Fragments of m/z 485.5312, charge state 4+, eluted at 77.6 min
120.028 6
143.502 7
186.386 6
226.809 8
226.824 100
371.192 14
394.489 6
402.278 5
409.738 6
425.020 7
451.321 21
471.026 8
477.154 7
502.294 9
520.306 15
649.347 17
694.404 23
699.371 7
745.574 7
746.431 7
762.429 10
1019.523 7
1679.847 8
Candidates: {"[+304.2071]-NTELEQLINEK[+304.2071]": 0.99}
Intensity explained: 37%
Cleavages seen: 6 of 10
Measured neutral mass: 1938.096 Da
Order taken from the database: N1-T2, E5-Q6, N9-E10
Assignments:
120.028 6 n/a
143.502 7 n/a
186.386 6 n/a
226.809 8 n/a
226.824 100 n/a
371.192 14 internal-LEQ
394.489 6 n/a
402.278 5 n/a
409.738 6 n/a
425.020 7 n/a
451.321 21 y1
471.026 8 n/a
477.154 7 n/a
502.294 9 b2-H2O
520.306 15 b2
649.347 17 b3
694.404 23 y3
699.371 7 n/a
745.574 7 n/a
746.431 7 n/a
762.429 10 b4
1019.523 7 b6
1679.847 8 n/a

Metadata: Digest: trypsin. Spectra from Orbitrap Fusion Lumos.